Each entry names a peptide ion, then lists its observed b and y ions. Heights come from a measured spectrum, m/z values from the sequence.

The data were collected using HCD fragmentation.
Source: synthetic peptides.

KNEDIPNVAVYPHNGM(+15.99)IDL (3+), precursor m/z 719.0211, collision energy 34
132.102(405) [y1]
243.145(65) [b2]
247.129(475) [y2]
349.179(129) [b6++]
372.188(77) [b3]
406.201(181) [b7++]
455.735(301) [b8++]
487.215(198) [b4]
491.254(76) [b9++]
540.788(27) [b10++]
600.299(999) [b5]
678.313(40) [y6]
697.352(76) [b6]
811.394(982) [b7]
815.372(142) [y7]
824.908(51) [b15++]
898.425(64) [b16++]
910.463(187) [b8]
912.424(298) [y8]
981.500(174) [b9]
1012.481(43) [b18++]
1075.488(102) [y9]
1080.568(82) [b10]
1174.556(83) [y10]
1245.593(46) [y11]

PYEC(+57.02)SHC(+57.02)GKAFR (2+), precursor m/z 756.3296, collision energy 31
175.119(237) [y1]
261.123(414) [b2]
390.166(457) [b3]
393.224(254) [y3]
561.750(280) [y9++]
578.341(240) [y5]
626.271(713) [y10++]
707.803(999) [y11++]
738.372(640) [y6]
774.288(168) [b6]
875.430(361) [y7]
934.318(134) [b7]
962.463(504) [y8]
1119.435(100) [b9]
1122.493(507) [y9]
1251.536(581) [y10]
1337.540(136) [b11]
1414.599(208) [y11]

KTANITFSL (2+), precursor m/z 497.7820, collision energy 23
132.102(756) [y1]
219.134(961) [y2]
301.187(35) [b3]
315.184(49) [b6++]
366.202(126) [y3]
388.719(33) [b7++]
415.230(43) [b4]
432.235(186) [b8++]
467.250(135) [y4]
528.314(304) [b5]
629.362(362) [b6]
776.430(999) [b7]
863.462(837) [b8]

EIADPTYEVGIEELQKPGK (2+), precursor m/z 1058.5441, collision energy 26
243.134(48) [b2]
301.187(282) [y3]
429.198(75) [b4]
429.282(129) [y4]
557.341(53) [y5]
790.362(59) [b7]
799.467(69) [y7]
844.449(999) [y15++]
901.962(226) [y16++]
919.404(72) [b8]
928.510(52) [y8]
937.481(231) [y17++]
985.491(57) [b18++]
1018.473(112) [b9]
1098.615(370) [y10]
1197.684(159) [y11]
1326.726(179) [y12]
1489.790(60) [y13]
1687.890(218) [y15]
1815.901(45) [b16]

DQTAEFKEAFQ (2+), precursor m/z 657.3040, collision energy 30
147.076(428) [y1]
244.093(999) [b2]
294.145(144) [y2]
345.140(310) [b3]
365.182(21) [y3]
416.178(49) [b4]
475.217(38) [b8++]
545.220(100) [b5]
622.320(162) [y5]
692.289(64) [b6]
769.388(200) [y6]
820.384(17) [b7]
898.430(195) [y7]
949.426(87) [b8]
969.468(179) [y8]
1020.463(252) [b9]
1070.515(188) [y9]
1167.532(94) [b10]

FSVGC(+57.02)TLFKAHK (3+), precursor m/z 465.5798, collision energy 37
147.113(999) [y1]
235.108(464) [b2]
284.172(674) [y2]
355.209(717) [y3]
422.756(164) [y7++]
483.304(430) [y4]
502.771(202) [y8++]
531.282(456) [y9++]
580.816(143) [y10++]
630.372(829) [y5]
743.456(524) [y6]
844.504(606) [y7]
1061.556(520) [y9]

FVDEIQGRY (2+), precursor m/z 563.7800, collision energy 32
182.081(58) [y1]
247.144(173) [b2]
318.677(4) [y5++]
338.182(10) [y2]
362.171(102) [b3]
395.204(131) [y3]
490.246(2) [y8++]
491.214(52) [b4]
523.262(246) [y4]
604.298(6) [b5]
636.346(205) [y5]
765.389(198) [y6]
880.416(999) [y7]
945.479(12) [b8]
979.484(105) [y8]